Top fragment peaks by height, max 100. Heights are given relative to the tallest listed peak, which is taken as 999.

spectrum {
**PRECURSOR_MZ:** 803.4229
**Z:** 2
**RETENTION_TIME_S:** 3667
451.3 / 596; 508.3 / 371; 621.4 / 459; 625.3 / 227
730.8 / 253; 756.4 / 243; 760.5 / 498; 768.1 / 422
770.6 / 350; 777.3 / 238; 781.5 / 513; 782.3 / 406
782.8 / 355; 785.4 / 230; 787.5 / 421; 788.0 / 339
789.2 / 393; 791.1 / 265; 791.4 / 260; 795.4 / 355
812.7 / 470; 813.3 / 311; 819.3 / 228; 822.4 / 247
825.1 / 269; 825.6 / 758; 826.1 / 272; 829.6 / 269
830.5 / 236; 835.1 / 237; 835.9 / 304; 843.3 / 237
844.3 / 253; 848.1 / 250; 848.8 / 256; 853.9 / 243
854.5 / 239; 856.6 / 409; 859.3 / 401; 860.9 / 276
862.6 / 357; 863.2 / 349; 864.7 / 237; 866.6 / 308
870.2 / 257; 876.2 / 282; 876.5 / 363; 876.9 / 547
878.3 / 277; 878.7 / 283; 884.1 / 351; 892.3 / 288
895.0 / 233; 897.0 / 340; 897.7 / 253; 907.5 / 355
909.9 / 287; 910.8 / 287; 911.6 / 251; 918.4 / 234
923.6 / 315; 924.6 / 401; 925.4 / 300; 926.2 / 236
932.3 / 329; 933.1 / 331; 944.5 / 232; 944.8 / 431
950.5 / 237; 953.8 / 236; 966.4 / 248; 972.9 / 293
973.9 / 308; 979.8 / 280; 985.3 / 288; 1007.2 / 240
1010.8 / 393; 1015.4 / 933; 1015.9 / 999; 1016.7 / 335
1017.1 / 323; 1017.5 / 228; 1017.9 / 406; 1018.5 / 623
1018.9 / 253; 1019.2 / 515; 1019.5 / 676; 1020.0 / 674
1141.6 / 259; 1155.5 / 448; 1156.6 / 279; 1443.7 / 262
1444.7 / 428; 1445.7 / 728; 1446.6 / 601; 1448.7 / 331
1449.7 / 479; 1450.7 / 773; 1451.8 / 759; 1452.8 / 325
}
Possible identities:
* (tmtpro)-C(cam)C(cam)SLC(cam)GLK(tmtpro) (0.70)
Explained peaks: 451.3 -> y1, 621.4 -> y3, 625.3 -> b2, 781.5 -> y4, 985.3 -> b5, 1141.6 -> y7, 1155.5 -> b7, 1156.6 -> b7 13C

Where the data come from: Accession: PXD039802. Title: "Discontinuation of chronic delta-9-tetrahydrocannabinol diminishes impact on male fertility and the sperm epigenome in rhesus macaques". The sample is from Macaca mulatta. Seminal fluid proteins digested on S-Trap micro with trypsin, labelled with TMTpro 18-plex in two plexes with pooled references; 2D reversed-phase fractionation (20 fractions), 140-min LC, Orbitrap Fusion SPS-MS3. Experimental condition: run type: fraction series; material: seminal fluid; mixed conditions: pre-THC, moderate THC, heavy THC and post-discontinuation samples plus pooled reference. Proteins were proteolysed with trypsin. The instrument in this experiment was Orbitrap Fusion. Fragments were measured at unit resolution, so match them within 0.5 m/z.